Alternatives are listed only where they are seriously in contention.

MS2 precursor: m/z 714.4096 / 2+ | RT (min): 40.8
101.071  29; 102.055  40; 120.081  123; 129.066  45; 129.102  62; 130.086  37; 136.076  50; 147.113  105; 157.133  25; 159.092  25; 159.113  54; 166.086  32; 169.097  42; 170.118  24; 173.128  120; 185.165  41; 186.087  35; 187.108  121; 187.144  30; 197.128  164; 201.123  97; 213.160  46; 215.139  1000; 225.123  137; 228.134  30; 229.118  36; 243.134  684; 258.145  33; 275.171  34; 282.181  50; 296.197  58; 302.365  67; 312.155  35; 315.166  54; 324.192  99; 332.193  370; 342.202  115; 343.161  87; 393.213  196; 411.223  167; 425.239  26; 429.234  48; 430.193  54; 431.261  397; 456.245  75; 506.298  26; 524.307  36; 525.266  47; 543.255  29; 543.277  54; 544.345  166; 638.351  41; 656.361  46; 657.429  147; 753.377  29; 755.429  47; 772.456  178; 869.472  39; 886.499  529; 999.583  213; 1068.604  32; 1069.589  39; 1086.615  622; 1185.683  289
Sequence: EIVSLNDLIVGQK
Certainty: confident
Modified residues: none; Formula: C63H110N16O21; Calculated mass: 1426.8031 Da; Error: +1.1 ppm; Intensity explained: 86%; Bonds covered: 11 of 12; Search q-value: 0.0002; Precursor neutral mass: 1426.805 Da; Order not shown by the fragments: E1-I2
Fragment matches: 147.113 -> y1, 275.171 -> y2, 332.193 -> y3, 431.261 -> y4, 544.345 -> y5, 657.429 -> y6, 772.456 -> y7, 886.499 -> y8, 999.583 -> y9, 1086.615 -> y10, 1185.683 -> y11, 243.134 -> b2, 342.202 -> b3, 429.234 -> b4, 656.361 -> b6, 129.102 -> y1-H2O, 130.086 -> y1-NH3, 258.145 -> y2-NH3, 315.166 -> y3-NH3, 755.429 -> y7-NH3, 869.472 -> y8-NH3, 1068.604 -> y10-H2O, 1069.589 -> y10-NH3, 225.123 -> b2-H2O, 324.192 -> b3-H2O, 411.223 -> b4-H2O, 524.307 -> b5-H2O, 638.351 -> b6-H2O, 753.377 -> b7-H2O, 102.055 -> a1, 215.139 -> a2, 159.113 -> internal VS-CO, 169.097 -> internal VS-H2O, 173.128 -> internal SL-CO, 185.165 -> internal IV-CO, 186.087 -> internal GQ, 187.108 -> internal VS, 201.123 -> internal SL, 213.160 -> internal IV, 228.134 -> internal LN, 229.118 -> internal DL, 343.161 -> internal LND, 430.193 -> internal SLND, 456.245 -> internal LNDL, 101.071 -> Imm-Q

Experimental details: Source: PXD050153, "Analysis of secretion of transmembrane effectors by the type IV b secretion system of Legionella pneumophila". The origin of the sample is Legionella pneumophila. enzyme=trypsin. Instrument and fragmentation method: Q Exactive, HCD.